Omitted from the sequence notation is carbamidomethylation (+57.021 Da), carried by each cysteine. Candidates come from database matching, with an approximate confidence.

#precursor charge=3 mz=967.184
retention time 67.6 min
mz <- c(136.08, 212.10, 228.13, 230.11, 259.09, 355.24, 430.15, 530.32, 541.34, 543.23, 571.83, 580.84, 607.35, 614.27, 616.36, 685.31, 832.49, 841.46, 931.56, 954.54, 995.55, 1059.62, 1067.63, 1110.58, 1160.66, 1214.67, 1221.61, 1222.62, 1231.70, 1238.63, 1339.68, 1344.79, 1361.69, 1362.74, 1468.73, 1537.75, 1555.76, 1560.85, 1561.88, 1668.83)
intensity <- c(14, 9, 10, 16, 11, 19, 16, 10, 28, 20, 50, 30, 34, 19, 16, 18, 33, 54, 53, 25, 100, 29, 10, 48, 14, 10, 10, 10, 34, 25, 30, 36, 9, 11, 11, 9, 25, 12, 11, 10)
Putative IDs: {"R(+10.01)PLIDQVVQTALSETQDPEEVSVTVK(+8.01)": "99%"}
Monoisotopic mass: 2898.5305 Da
Bonds covered: 13 of 25
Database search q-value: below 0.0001
Species: Homo sapiens
Fragment ions:
| m/z | ion |
|---|---|
| 355.24 | y3 +TVK(+8.01) |
| 541.34 | y5 +SV |
| 995.55 | y9 |
| 1110.58 | y10 +D |
| 1238.63 | y11 +Q |
| 1339.68 | y12 +T |
| 1468.73 | y13 +E |
| 1555.76 | y14 +S |
| 1668.83 | y15 +L |
| 832.49 | b7 |
| 931.56 | b8 +V |
| 1059.62 | b9 +Q |
| 530.32 | b9(2+) |
| 1160.66 | b10 +T |
| 580.84 | b10(2+) |
| 1231.70 | b11 +A |
| 616.36 | b11(2+) |
| 1344.79 | b12 +L |
| 1560.85 | b14 +SE |
| 1221.61 | y11-17 |
| 1537.75 | y14-18 |
| 571.83 | b10-18(2+) |
| 1214.67 | b11-17 |
| 607.35 | b11-18(2+) |
| 212.10 | internal-QT-18 |
| 228.13 | internal-QV |
| 230.11 | internal-QT |
| 259.09 | internal-EE |
| 1222.62 | y11-17 M+1 |

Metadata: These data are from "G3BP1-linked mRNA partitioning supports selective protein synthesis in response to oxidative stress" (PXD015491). Organism: Homo sapiens. Conditions of this sample: strain: PC-3; material: cells; extract: streptavidin pull-down of APEX-biotinylated proteins; silac mix: light empty-vector APEX control and heavy APEX-G3BP1. Protein digestion was performed with trypsin. The peptide ions were fragmented by HCD; the mass spectrometer was Orbitrap Fusion Lumos.